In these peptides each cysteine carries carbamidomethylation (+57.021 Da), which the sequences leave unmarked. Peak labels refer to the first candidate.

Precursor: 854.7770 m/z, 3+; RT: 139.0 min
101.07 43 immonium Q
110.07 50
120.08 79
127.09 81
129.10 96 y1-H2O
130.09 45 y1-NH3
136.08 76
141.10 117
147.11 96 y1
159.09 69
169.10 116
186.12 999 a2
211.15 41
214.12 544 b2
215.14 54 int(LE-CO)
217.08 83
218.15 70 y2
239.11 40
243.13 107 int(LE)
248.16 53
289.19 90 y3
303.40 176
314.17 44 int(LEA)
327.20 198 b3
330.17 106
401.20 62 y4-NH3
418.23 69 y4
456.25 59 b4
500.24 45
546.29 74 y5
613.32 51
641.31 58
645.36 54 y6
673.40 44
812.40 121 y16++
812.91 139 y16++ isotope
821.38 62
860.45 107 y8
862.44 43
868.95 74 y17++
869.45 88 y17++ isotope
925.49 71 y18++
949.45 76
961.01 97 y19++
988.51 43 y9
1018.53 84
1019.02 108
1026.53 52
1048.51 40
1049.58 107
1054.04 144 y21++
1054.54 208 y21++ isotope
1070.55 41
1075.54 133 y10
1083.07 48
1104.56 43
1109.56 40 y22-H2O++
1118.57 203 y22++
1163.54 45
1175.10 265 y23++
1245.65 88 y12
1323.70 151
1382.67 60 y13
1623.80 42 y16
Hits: {"NVLEADALLGAIDGISQSQVQEAAK plus a sodium ion in place of a proton (+21.982 Da), site not determined": "high"}
Source protein: AT02348p (UQCR-C2, Q9VV75)
Protein positions: 391-415
Neutral mass: 2561.309 Da

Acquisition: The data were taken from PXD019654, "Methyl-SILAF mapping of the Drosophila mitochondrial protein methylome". The sample analysed here came from Drosophila melanogaster. The digesting enzyme was trypsin. Fragmentation type: HCD.